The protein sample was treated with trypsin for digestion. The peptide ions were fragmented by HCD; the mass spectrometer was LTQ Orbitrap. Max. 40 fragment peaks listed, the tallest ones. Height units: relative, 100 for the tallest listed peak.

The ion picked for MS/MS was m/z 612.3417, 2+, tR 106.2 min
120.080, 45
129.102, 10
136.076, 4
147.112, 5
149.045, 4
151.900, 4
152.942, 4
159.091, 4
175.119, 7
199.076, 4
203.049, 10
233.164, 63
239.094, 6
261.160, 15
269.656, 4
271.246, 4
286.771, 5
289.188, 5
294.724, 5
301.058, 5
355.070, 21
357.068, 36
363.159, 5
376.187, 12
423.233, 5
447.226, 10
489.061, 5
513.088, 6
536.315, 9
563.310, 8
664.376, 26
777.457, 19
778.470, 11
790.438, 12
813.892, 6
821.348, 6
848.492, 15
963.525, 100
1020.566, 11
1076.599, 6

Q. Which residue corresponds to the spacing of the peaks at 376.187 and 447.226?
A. Spacing 71.039 -> alanine (A), residue mass 71.037.

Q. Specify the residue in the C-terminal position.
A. Arginine [R].

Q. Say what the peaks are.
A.
- 175.119: y1 +R
- 423.233: y3 +FT
- 536.315: y4 +L
- 664.376: y5 +Q
- 777.457: y6 +L
- 848.492: y7 +A
- 963.525: y8 +D
- 1076.599: y9 +I
- 261.160: b2 +FI
- 376.187: b3 +D
- 447.226: b4 +A
- 233.164: a2
- 120.080: Imm-F

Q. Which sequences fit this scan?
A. FIDALQLFTR (near certain, 99%)

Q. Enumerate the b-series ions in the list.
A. b2, b3 and b4.

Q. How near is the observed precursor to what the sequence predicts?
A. The expected m/z is 612.3428, making the error -1.8 ppm.

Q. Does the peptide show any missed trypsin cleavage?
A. Zero missed sites.